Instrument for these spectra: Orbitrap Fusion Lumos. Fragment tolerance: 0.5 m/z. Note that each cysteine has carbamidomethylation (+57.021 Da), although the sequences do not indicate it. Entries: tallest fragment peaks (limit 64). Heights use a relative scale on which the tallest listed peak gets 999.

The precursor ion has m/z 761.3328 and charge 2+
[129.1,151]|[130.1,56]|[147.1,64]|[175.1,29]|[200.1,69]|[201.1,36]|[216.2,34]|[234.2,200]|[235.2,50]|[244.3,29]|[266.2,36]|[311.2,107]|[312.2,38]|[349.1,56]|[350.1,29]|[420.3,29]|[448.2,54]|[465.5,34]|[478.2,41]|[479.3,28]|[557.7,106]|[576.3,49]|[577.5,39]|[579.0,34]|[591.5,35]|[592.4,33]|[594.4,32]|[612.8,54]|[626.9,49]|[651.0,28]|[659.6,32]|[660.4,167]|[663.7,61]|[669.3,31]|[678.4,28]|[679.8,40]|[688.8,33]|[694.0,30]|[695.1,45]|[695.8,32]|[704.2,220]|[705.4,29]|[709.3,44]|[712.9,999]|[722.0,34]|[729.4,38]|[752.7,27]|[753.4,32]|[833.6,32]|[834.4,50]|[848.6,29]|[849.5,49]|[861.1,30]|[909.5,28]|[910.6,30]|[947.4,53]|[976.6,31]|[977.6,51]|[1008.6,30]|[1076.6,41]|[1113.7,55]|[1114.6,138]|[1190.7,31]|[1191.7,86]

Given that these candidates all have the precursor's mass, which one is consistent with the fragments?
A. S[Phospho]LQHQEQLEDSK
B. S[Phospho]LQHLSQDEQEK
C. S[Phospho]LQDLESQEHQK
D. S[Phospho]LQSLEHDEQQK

A: S[Phospho]LQHQEQLEDSK.

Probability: 0.99
Peak labels: y1-H2O (129.1), y1 (147.1), y2-H2O (216.2), y2 (234.2), b3-H3PO4 (311.2), y3 (349.1), b4-H3PO4 (448.2), y4 (478.2), y9 2+ (557.7), b5-H3PO4 (576.3), y5 (591.5), b6-H3PO4 (705.4), y8 (976.6), b10-H3PO4 (1190.7)